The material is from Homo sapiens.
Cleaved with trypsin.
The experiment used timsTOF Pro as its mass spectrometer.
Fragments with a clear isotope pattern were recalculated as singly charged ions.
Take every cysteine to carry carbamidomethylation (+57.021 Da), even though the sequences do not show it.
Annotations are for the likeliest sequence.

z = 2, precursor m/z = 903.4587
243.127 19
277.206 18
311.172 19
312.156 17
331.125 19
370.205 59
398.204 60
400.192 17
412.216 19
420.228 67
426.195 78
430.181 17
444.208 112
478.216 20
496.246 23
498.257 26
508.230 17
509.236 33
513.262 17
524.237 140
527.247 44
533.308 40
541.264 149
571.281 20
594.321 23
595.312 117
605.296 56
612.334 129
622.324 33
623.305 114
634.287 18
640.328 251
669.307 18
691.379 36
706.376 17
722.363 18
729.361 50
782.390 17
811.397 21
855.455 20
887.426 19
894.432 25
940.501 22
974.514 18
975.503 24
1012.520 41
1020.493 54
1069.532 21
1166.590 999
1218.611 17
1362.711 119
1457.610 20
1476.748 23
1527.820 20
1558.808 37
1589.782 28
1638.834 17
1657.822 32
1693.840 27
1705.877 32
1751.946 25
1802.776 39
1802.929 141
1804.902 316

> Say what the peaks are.
NPV internal	311.17
b3-H2O	312.16
ESN internal	331.13
SNPV internal	398.20
y3	420.23
b4-H2O	426.20
b4	444.21
a5	513.26
b5-NH3	524.24
y4	533.31
b5	541.26
a6	612.33
b6-H2O	622.32
b6-NH3	623.31
b6	640.33
y6	691.38
y15++	782.39
y9	1012.52
y10	1069.53
y11	1166.59
y13	1362.71
y14	1476.75

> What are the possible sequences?
- IESNPVPGGTYSALCIK (confidence 99%)

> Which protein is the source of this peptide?
Sushi domain-containing protein 5 (SUSD5, O60279), residues 118 to 134.

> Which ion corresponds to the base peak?
The ion y11 accounts for m/z 1166.590: the last 11 residues (PGGTYSALCIK), charge 1+.

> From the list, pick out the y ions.
y3, y4, y6, y9, y10, y11, y13, y14 and y15.

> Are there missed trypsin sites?
Count: 0.